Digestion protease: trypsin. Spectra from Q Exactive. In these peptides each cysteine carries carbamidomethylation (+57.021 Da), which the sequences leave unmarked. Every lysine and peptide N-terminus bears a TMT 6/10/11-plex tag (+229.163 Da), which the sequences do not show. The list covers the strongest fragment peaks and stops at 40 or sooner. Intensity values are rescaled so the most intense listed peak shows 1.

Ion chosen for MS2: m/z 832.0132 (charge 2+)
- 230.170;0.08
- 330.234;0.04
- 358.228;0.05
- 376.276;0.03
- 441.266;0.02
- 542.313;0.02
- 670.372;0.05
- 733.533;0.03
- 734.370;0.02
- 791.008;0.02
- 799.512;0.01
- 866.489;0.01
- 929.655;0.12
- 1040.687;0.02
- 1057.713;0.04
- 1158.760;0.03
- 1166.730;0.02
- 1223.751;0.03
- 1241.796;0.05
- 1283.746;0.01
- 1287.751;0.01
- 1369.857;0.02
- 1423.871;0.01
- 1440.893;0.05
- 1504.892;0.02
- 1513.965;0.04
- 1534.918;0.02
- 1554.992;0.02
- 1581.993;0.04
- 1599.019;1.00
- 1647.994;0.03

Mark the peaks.
376.276 y_1 +K; 733.533 y_2 +K; 929.655 y_4 +PV; 1057.713 y_5 +Q; 1158.760 y_6 +T; 358.228 b_1 +Q; 734.370 b_4 +M[+15.9949]TQ; 1287.751 b_7 +PVK; 1040.687 y_5-NH3; 1241.796 y_7-CH4SO; 441.266 b_2-CH4SO; 542.313 b_3-CH4SO; 670.372 b_4-CH4SO; 866.489 b_6-CH4SO; 1223.751 b_7-CH4SO; 330.234 a_1; 230.170 intact tag

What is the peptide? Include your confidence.
QM[+15.9949]TQPVKK (secure)

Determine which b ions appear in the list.
b1, b4 and b7.

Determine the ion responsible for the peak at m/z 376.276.
That's y_1 at m/z 376.276, in other words the last residue (K), charge 1+.

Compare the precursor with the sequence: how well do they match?
With a calculated m/z of 832.0126, the error comes to +0.7 ppm.